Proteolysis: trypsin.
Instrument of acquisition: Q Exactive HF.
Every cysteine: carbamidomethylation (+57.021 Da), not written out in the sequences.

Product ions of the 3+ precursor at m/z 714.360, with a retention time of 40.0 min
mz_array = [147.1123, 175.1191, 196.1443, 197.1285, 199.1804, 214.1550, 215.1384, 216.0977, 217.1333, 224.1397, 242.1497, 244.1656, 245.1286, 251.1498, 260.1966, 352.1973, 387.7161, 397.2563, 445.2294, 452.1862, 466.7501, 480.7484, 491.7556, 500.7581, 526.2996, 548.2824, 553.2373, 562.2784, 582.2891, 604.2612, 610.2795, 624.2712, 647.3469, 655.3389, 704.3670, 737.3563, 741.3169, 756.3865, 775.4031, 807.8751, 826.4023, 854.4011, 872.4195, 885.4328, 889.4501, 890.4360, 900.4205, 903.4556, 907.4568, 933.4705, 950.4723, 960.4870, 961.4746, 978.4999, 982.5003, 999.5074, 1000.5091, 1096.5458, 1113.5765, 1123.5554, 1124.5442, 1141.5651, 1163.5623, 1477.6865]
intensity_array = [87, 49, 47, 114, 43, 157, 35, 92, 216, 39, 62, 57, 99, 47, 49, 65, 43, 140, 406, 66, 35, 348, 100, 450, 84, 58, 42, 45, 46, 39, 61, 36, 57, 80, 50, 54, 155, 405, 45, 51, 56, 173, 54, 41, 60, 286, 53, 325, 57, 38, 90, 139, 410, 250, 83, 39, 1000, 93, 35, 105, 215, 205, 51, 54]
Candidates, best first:
1. QLLETHGAGAYPFTEEHIK (very strong)
PTMs: none
Elemental formula: C97H145N25O30
Matched intensity: 79%
Bonds covered: 11 of 18
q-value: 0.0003
Stretches of unproven order: Q1-L2, L3-G9
Annotated peaks:
147.1123 y1
214.1550 a2
217.1333 int(PF-CO)
224.1397 b2-H2O
242.1497 b2
245.1286 int(PF)
251.1498 int(HI)
260.1966 y2
397.2563 y3
445.2294 b9-H2O 2+
480.7484 b10-H2O 2+
491.7556 y8-H2O 2+
500.7581 y8 2+
526.2996 y4
562.2784 b11-H2O 2+
582.2891 y9 2+
604.2612 int(PFTEE)
655.3389 y5
704.3670 b6-H2O
741.3169 int(PFTEEH)
756.3865 y6
889.4501 b9-H2O
890.4360 b9-NH3
903.4556 y7
907.4568 b9
950.4723 y17 2+
960.4870 b10-H2O
961.4746 b10-NH3
978.4999 b10
982.5003 y8-H2O
1000.5091 y8
1123.5554 b11-H2O
1124.5442 b11-NH3
1141.5651 b11
1163.5623 y9